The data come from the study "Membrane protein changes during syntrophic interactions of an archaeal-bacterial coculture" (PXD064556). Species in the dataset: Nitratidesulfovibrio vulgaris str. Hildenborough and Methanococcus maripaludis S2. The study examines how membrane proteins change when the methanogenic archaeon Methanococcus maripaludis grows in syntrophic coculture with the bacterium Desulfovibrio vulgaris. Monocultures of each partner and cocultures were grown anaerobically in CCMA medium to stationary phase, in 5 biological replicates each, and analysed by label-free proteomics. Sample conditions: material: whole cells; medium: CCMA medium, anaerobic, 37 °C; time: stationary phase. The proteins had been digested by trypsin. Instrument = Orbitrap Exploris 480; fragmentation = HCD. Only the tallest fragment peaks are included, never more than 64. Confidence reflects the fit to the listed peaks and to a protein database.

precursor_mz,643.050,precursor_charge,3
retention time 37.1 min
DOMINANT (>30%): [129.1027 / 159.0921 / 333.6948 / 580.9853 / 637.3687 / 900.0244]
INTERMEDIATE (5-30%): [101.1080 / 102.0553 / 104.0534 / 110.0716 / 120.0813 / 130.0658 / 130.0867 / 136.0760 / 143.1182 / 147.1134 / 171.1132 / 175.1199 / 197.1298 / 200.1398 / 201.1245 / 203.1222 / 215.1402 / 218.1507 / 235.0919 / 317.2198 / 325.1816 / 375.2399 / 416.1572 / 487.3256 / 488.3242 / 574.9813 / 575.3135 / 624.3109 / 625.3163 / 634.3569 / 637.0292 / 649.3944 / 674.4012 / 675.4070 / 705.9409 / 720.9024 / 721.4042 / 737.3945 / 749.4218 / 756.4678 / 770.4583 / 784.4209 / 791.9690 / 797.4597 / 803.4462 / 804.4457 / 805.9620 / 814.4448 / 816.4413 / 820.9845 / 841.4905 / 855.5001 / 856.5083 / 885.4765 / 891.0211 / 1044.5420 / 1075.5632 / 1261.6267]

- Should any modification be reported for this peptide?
  The answer is no.

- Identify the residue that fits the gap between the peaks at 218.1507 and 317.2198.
  The gap is 99.0691, which matches valine (V), residue mass 99.0684.

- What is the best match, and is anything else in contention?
  - KSAETLALLERLDGLVAK, 99%

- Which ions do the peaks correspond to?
  a1 101.1080 | imm. E 102.0553 | y1-H2O 129.1027 | y1-NH3 130.0867 | y1 147.1134 | y2-H2O 200.1398 | y2-NH3 201.1245 | y2 218.1507 | y3 317.2198 | y5 487.3256 | precursor-NH3+++ 637.3687 | y12++ 649.3944 | y13++ 705.9409 | b13++ 720.9024 | b13++ 13C 721.4042 | b14++ 749.4218 | y14++ 756.4678 | b15-NH3++ 797.4597 | b15++ 805.9620 | y15++ 820.9845 | b16++ 855.5001 | y16++ 856.5083 | b17++ 891.0211 | y17++ 900.0244
Another precursor seems to contribute: KVGYDNVGTWEWIVTR, charge 3, m/z 641.67; its peaks: y1 175.1199 | y3 375.2399 | y4 488.3242 | y5 674.4012 | y6 803.4462